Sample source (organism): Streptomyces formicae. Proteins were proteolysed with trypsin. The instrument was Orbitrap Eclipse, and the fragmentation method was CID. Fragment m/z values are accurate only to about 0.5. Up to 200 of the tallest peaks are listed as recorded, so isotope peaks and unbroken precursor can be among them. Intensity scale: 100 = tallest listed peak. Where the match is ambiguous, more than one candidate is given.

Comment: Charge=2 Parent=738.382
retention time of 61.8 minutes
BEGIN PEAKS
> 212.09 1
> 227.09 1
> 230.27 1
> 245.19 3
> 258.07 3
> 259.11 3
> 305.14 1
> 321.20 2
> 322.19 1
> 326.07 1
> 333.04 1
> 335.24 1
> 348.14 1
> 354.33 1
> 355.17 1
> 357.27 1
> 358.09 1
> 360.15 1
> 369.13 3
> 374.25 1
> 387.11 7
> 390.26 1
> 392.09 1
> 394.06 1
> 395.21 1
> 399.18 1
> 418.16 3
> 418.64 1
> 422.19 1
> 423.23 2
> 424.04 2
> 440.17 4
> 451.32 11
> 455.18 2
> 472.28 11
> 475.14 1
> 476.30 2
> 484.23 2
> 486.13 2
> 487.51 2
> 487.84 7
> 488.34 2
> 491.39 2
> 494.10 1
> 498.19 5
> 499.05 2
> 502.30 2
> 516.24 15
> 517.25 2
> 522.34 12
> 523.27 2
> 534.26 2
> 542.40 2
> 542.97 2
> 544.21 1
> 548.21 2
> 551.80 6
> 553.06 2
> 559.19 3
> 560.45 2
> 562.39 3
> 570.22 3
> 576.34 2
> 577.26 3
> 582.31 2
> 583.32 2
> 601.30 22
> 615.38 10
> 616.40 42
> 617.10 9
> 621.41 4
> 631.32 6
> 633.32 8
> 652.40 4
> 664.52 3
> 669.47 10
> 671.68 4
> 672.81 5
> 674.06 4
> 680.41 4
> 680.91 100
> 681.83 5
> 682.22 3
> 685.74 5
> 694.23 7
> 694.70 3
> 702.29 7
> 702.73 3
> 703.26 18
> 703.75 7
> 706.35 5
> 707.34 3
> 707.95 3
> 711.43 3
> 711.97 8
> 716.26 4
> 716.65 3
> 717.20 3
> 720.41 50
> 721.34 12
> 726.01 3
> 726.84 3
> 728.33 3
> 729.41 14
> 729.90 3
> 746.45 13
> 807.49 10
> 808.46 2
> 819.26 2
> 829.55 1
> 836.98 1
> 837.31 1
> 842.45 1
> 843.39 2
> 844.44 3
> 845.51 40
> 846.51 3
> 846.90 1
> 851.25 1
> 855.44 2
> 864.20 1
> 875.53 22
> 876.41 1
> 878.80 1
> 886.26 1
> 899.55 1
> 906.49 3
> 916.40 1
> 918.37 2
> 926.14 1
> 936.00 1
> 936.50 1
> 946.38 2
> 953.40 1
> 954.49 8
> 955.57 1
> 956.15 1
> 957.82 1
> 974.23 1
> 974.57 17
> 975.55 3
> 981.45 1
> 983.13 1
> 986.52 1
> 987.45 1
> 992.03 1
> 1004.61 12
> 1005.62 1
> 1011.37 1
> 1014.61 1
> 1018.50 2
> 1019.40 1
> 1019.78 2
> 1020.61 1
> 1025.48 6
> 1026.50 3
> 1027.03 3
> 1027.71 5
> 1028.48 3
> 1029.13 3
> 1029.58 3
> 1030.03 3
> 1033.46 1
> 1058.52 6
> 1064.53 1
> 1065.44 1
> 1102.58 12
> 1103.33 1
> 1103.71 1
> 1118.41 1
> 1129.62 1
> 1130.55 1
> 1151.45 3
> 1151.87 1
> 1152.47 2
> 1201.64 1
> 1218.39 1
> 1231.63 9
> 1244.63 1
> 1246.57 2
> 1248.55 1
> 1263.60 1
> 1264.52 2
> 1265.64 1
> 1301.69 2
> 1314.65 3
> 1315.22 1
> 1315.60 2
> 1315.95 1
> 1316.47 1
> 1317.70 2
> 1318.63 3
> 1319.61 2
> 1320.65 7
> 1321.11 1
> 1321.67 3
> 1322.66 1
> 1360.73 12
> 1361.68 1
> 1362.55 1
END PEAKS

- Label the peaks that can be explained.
  y2 +EP 245.19
y4 +QE 502.30
y5 +E 631.32
b3 +(tmtpro)-GEA 562.39
b4 +A 633.32
b5 +L 746.45
b6 +V 845.51
b7 +E 974.57
b8 +Q 1102.58
b9 +E 1231.63
b10 +E 1360.73
b4-H2O 615.38
precursor-H2O²⁺ 729.41
b6 isotope 846.51
b7 isotope 975.55
b10 isotope 1361.68

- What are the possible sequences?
  1) (tmtpro)-GEAALVEQEEP (0.99)